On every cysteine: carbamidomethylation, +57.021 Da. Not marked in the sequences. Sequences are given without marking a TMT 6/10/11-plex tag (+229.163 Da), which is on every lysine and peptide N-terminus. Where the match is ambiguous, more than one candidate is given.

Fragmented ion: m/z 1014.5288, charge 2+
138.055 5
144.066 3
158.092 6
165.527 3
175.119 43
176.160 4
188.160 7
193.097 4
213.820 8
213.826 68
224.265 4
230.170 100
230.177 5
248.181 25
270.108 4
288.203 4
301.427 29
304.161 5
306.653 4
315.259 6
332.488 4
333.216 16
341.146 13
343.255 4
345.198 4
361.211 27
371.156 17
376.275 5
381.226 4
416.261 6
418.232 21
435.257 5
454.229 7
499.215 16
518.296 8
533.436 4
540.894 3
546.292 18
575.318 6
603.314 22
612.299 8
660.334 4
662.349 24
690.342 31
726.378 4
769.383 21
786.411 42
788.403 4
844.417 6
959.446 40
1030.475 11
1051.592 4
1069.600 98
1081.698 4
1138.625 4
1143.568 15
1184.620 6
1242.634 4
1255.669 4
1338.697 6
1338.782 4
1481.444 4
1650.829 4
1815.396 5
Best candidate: MGQGSPGDALVPSGEQLR
Confidence: 99%
Molecular formula: C82[13C]4H143N24[15N]O29S
Calculated mass: 2027.0309 Da
Share of listed intensity explained: 72%
Cleavages seen: 13 of 17
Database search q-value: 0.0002
Order not shown by the fragments: P6-G7, P12-E15
Matched peaks:
- y1-17, 158.092
- y1, 175.119
- cleaved tag, 230.170
- PGD internal, 270.108
- y2, 288.203
- a1, 333.216
- PGDA internal, 341.146
- b1, 361.211
- PSGE internal, 371.156
- y3, 416.261
- b2, 418.232
- PGDAL internal, 454.229
- PSGEQ internal, 499.215
- a3, 518.296
- b3, 546.292
- a4, 575.318
- b4, 603.314
- PSGEQL internal, 612.299
- a5, 662.349
- b5, 690.342
- b6-18, 769.383
- y7, 786.411
- b7, 844.417
- b8, 959.446
- b9, 1030.475
- y10-18, 1051.592
- y10, 1069.600
- b10, 1143.568
- y11, 1184.620
- b11, 1242.634
- y13, 1338.697

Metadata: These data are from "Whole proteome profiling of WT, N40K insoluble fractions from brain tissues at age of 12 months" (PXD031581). This one is from Mus musculus. Insoluble proteome of hippocampus from 12-month-old wild-type and N40K transgenic mice (splicing-related Alzheimer's disease model) was profiled to find protein changes in insoluble fractions. Samples were TMT-multiplexed and fractionated by basic pH reverse-phase chromatography before LC-MS/MS. The sample: run type: fraction series; material: hippocampus; time: 12 months of age; extract: RIPA-insoluble fraction (8 M urea, 2% SDS); tmt mix: wild type and N40K transgenic; fraction: 36. The peptides come from proteins digested with trypsin. Setup: Q Exactive HF, HCD.